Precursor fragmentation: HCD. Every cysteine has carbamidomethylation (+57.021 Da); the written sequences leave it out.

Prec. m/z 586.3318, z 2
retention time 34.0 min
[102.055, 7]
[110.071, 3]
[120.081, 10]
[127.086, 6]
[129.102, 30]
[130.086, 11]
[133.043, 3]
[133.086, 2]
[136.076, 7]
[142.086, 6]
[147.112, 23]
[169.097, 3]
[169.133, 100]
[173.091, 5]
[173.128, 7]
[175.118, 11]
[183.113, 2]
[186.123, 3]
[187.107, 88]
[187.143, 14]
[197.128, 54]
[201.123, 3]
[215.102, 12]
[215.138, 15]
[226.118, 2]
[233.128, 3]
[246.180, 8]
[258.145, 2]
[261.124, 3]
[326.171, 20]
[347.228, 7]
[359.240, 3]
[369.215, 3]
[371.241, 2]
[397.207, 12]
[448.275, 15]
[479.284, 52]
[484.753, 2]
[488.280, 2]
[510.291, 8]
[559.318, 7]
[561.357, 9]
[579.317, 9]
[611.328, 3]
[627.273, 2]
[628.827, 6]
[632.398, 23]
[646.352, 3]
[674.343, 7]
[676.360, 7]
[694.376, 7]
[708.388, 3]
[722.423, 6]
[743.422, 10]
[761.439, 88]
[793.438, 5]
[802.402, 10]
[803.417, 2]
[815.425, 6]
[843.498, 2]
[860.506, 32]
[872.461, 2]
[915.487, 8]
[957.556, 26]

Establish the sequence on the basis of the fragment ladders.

Given a precursor m/z of 586.3318 and a charge of 2+, the neutral mass equals 1170.649 Da.

For the y series, read from the C-terminus and start from water plus a proton (19.018):
y1 147.112: +128.094 = K
y2 246.180: +99.068 = V
y3 347.228: +101.048 = T
y4 448.275: +101.047 = T
y5 561.357: +113.082 = L/I
y6 632.398: +71.041 = A
y7 761.439: +129.041 = E
y8 860.506: +99.067 = V
y9 957.556: +97.050 = P
Final y -> MH+: 214.10 = tentatively D + V, order unknown

Partial sequence: [214.10 Da]PVEALTTVK. L is written for L/I.

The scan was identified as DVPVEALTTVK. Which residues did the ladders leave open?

The gap of 214.10 is DV, calculated 214.095.
Its calculated mass is 1170.650 Da, and the precursor gives 1170.649.

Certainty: confident
Assignments: {"102.055": "imm. E", "129.102": "y1-H2O+", "130.086": "y1-NH3+", "147.112": "y1+", "169.133": "internal VP-CO", "173.128": "internal TV-CO", "183.113": "internal TV-H2O", "187.107": "a2+", "187.143": "internal LT-CO", "197.128": "internal VP", "201.123": "internal TV", "215.102": "b2+", "215.138": "internal LT", "246.180": "y2+", "326.171": "internal PVE", "347.228": "y3+", "397.207": "internal PVEA", "448.275": "y4+", "479.284": "y9++", "510.291": "internal PVEAL", "561.357": "y5+", "632.398": "y6+", "743.422": "y7-H2O+", "761.439": "y7+", "860.506": "y8+", "957.556": "y9+"}